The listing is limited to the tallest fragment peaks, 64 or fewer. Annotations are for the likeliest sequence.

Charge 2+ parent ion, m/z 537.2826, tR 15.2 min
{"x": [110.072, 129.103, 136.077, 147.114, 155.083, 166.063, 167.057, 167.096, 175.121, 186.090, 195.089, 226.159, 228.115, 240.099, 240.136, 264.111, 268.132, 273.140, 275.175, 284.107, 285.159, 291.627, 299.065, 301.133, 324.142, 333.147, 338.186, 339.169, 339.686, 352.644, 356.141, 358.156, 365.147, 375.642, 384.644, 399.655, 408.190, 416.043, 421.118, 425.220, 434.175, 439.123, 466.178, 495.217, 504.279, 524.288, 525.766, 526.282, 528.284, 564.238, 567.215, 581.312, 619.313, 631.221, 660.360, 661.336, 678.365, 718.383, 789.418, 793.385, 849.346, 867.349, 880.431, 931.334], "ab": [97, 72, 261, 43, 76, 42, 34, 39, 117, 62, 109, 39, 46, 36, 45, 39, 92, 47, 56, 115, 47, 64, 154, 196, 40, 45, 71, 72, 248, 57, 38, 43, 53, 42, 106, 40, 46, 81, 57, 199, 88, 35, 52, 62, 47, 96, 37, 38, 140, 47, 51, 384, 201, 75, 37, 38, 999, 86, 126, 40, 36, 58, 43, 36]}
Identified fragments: 147.114 y1 +K, 275.175 y2 +Q, 504.279 y4 +TQ, 619.313 y5 +D, 718.383 y6 +V, 789.418 y7 +A, 186.090 b2 +QG, 285.159 b3 +V, 129.103 y1-18, 268.132 b3-17, 338.186 b4-18, 339.169 b4-17, 528.284 p-18^2
Top candidate: QGVAVDTQQK
How sure: very strong, 99%
Next best: none in contention
Formula: C44H76N14O17
Mass error: -0.6 ppm
Bonds covered: 7 of 9
Protein match: Multiprotein bridging factor 1, isoform E (mbf1, M9PFR6)
Position in protein: 32-41
Order taken from the database: Q1-G2, T7-Q8

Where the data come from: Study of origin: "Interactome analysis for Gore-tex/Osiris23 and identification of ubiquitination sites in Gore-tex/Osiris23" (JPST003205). The sample derives from Drosophila melanogaster. Sample details: strain: Schneider 2 (S2) cells; material: cultured cells; medium: Sf-900II serum-free medium. Digest: trypsin.